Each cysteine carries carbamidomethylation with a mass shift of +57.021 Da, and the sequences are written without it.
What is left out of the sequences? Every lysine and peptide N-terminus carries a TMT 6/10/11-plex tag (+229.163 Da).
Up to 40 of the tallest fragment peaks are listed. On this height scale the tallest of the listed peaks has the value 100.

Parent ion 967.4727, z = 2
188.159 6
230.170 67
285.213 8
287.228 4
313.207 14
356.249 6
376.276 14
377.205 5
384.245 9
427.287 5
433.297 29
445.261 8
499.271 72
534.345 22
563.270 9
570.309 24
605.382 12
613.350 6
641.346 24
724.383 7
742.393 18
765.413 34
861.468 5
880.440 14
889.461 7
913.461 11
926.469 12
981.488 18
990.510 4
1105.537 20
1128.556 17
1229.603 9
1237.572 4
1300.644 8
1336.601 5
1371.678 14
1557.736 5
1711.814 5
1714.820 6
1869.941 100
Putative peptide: M[Oxidation]ADAATFTDCATGK [secure]
Modifications: oxidation on M1
Calculated monoisotopic mass: 1932.9327 Da
Cleavages seen: 12 of 13
Peaks accounted for: 376.276 is y1 | 433.297 is y2 | 534.345 is y3 | 605.382 is y4 | 765.413 is y5 | 880.440 is y6 | 981.488 is y7 | 1128.556 is y8 | 1229.603 is y9 | 1300.644 is y10 | 1371.678 is y11 | 1557.736 is y13 | 377.205 is b1 | 563.270 is b3 | 384.245 is b2-CH4SO | 499.271 is b3-CH4SO | 570.309 is b4-CH4SO | 641.346 is b5-CH4SO | 742.393 is b6-CH4SO | 889.461 is b7-CH4SO | 990.510 is b8-CH4SO | 1105.537 is b9-CH4SO | 1336.601 is b11-CH4SO | 230.170 is intact tag

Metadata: The protease used was trypsin. These spectra were measured on Orbitrap Fusion Lumos.